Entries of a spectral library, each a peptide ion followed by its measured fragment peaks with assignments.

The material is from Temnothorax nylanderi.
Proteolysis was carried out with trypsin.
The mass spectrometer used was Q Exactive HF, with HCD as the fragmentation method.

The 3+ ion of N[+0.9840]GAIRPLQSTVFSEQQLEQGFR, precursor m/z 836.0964
173.056 20 b(2)
173.129 13
175.120 36 y(1)
178.054 63
210.025 43
228.249 42
228.280 47
240.097 16
244.095 19 b(3)
256.166 49
260.200 15
313.188 100
313.230 19
345.138 19
379.209 34 y(3)
426.241 26 b(8)²⁺
486.293 40
502.269 26
507.266 35 y(4)
511.275 20 b(10)-H2O²⁺
512.077 17
513.282 27 b(5)
601.283 14
636.314 34 y(5)
639.011 17
644.335 26
701.469 14
708.902 29
749.394 49 y(6)
750.409 17
801.365 39
851.487 15 b(8)
877.459 44 y(7)
878.478 21
916.455 16
989.503 17
1005.505 30 y(8)
1021.552 27 b(10)-H2O
1039.552 31 b(10)
1118.571 21
1134.548 21 y(9)
1138.630 62 b(11)
1221.581 53 y(10)
1222.558 19
1285.698 21 b(12)
1286.658 76
1368.675 51 y(11)
Match confidence: very likely, 95%